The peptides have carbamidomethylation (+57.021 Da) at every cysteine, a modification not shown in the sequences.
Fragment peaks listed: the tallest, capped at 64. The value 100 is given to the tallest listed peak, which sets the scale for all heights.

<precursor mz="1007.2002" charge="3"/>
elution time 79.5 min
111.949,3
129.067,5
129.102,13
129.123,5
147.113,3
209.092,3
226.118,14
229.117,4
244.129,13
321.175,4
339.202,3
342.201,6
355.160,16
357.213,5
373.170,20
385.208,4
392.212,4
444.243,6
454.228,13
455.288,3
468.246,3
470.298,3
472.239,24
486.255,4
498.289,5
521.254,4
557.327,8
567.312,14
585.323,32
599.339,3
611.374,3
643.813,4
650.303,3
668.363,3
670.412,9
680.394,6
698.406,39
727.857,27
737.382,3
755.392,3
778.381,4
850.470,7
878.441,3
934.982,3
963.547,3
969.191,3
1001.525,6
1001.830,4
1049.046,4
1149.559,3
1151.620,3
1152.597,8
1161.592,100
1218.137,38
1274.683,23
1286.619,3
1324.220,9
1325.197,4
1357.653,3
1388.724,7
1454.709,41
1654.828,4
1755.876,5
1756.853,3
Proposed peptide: DKEVILPQEVITSIPAHEEIKEEASSK
Confidence: 0.99
Modified residues: none; Molecular formula: C132H219N33O47; Calculated monoisotopic mass: 3018.5761 Da; Mass error: +0.9 ppm; Backbone bonds with an ion: 18 of 26; Organism: Marchantia polymorpha; Order not fixed by the main ion series: D1-K2, P7-Q8, E9-V10, S13-I14, E18-K21
Fragment annotation:
y1+ +K: 147.11
y3+ +SS: 321.18
y4+ +A: 392.21
y5+ +E: 521.25
y6+ +E: 650.30
y10+: 1149.56
y11+ +H: 1286.62
y11++: 643.81
y12+ +A: 1357.65
y13+ +P: 1454.71
y13++: 727.86
y15+ +SI: 1654.83
y16+ +T: 1755.88
y16++: 878.44
y17++ +I: 934.98
y19++ +EV: 1049.05
y21++ +PQ: 1161.59
y22++ +L: 1218.14
y23++ +I: 1274.68
y24++ +V: 1324.22
y25++ +E: 1388.72
b2+ +DK: 244.13
b3+ +E: 373.17
b4+ +V: 472.24
b5+ +I: 585.32
b6+ +L: 698.41
b10+: 1151.62
y1-H2O+: 129.10
y21-H2O++: 1152.60
b2-H2O+: 226.12
b3-H2O+: 355.16
b4-H2O+: 454.23
b5-H2O+: 567.31
b6-H2O+: 680.39
a4+: 444.24
a5+: 557.33
a6+: 670.41
precursor-NH3+++: 1001.53
internal-EV: 229.12
internal-LPQ: 339.20
internal-EVI: 342.20
internal-KEV: 357.21
internal-EVIL: 455.29
internal-LPQE: 468.25
internal-KEVI: 470.30
internal-PQEVIT: 668.36

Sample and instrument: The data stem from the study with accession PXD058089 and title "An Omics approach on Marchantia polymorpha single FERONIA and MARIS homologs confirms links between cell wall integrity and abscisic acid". The sample comes from Marchantia polymorpha. Recorded for this sample: run type: fraction series; material: thallus with rhizoids; pooled conditions: Tak-1, Tak-2, Mpfer-1, Mpmri-1; extract: strong cation exchange fractionation; fraction: SCX fraction 8. The proteins had been digested by trypsin. Recorded with HCD fragmentation (instrument: Q Exactive Plus).